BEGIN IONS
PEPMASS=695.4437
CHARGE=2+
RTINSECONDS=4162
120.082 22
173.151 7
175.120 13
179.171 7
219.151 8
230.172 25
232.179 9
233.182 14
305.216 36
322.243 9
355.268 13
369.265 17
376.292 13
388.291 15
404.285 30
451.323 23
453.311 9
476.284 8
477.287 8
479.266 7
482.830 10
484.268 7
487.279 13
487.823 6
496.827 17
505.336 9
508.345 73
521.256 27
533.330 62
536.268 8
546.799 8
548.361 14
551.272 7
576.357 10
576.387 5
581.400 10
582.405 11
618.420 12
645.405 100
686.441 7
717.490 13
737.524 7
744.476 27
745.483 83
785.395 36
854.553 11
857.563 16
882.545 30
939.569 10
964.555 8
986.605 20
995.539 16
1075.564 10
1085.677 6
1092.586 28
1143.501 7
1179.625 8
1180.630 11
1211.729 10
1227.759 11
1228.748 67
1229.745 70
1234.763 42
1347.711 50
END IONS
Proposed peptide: [TMTpro]-VELVHGK[TMTpro] (confidence 0.99)
Calculated mass: 1388.8637 Da; Error: +6.6 ppm; Intensity explained: 45%; From protein: Cytoskeleton-associated protein 5 (Ckap5, A2AGT5); Protein positions: 497-503; Organism: Mus musculus; Neutral mass: 1388.873 Da
Peak annotations: 305.216 cleaved tag, 376.292 a1, 404.285 b1, 451.323 y1, 479.266 internal ELVH, 505.336 a2, 508.345 y2, 533.330 b2, 618.420 a3, 645.405 y3, 686.441 precursor-H2O++, 717.490 a4, 744.476 y4, 745.483 b4, 854.553 a5, 857.563 y5, 882.545 b5, 939.569 b6, 986.605 y6

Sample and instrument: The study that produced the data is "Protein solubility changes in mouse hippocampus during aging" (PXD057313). Taxon: Mus musculus. Experimental condition: run type: fraction series; material: hippocampus; fraction: 6. Proteolysis: trypsin. MS2 spectra: HCD, acquired on Orbitrap Exploris 480.